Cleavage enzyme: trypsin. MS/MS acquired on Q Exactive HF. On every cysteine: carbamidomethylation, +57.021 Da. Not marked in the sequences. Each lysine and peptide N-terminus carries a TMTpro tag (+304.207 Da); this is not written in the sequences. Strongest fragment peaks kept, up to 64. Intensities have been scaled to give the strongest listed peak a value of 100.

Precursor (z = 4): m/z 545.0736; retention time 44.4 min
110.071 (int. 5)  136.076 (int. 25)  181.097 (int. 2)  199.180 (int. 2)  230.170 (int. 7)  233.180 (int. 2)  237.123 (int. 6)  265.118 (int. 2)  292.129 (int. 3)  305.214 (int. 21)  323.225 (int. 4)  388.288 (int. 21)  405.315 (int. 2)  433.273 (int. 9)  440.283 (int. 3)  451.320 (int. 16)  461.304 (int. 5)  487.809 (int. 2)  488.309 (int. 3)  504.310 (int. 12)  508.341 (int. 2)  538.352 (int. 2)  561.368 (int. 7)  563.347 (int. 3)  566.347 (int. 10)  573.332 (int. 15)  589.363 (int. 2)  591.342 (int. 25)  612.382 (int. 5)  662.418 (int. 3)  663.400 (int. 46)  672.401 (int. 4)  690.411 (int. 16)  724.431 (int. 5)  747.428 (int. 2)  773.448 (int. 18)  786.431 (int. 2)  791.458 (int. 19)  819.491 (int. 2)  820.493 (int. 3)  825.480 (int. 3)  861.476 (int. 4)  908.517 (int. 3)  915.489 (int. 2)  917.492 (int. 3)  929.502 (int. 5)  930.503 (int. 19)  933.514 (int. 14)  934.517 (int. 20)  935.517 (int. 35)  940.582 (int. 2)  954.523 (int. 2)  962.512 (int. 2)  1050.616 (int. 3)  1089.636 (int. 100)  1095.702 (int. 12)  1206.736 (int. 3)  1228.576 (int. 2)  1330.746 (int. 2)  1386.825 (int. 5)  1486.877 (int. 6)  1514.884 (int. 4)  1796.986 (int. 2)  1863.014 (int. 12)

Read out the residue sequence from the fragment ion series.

The precursor is at m/z 545.0736, its charge is 4+, and its neutral mass is 2176.265 Da.

Stepping through the y ions from the C-terminus, beginning from water plus a proton (19.018):
y1 451.320: +432.302 = K(+304.21)
y2 566.347: +115.027 = D
y3 663.400: +97.053 = P
y4 1095.702: +432.302 = K(+304.21)
y6 1386.825: +291.123 = a gap that fits Q + Y (order open)
Final y -> MH+: 790.45 = residues not identified by this step

b-ion ladder, read starting at the N-terminus, from a single proton (1.007):
b1 433.273: +432.266 = Q with the terminal +304.21
b2 504.310: +71.037 = A
b3 591.342: +87.032 = S
b4 690.411: +99.069 = V
b5 791.458: +101.047 = T
b6 954.523: +163.065 = Y
b8 1514.884: +560.361 = a gap that fits K(+304.21) + Q (order open)
Going from the last b ion to the whole peptide (MH+ minus water): 644.38 = residues not identified by this step

Between the cleavages of b 954.523 and y 1095.702, by the precursor mass: 128.05 = Q

Calculated mass 2176.267 Da; matched peptide QASVTYQKPDK.

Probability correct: 99%
Assignments:
mz,ion
136.076,imm(Y)
237.123,int(TY-CO)
265.118,int(TY)
292.129,int(YQ)
305.214,whole tag
433.273,b1
451.320,y1
504.310,b2
561.368,int(QK)
563.347,a3
566.347,y2
573.332,b3-H2O
591.342,b3
612.382,y5 2+
662.418,a4
663.400,y3
672.401,b4-H2O
690.411,b4
724.431,int(YQK)
773.448,b5-H2O
791.458,b5
825.480,int(TYQK)
954.523,b6
1095.702,y4
1206.736,y5-NH3
1386.825,y6
1514.884,b8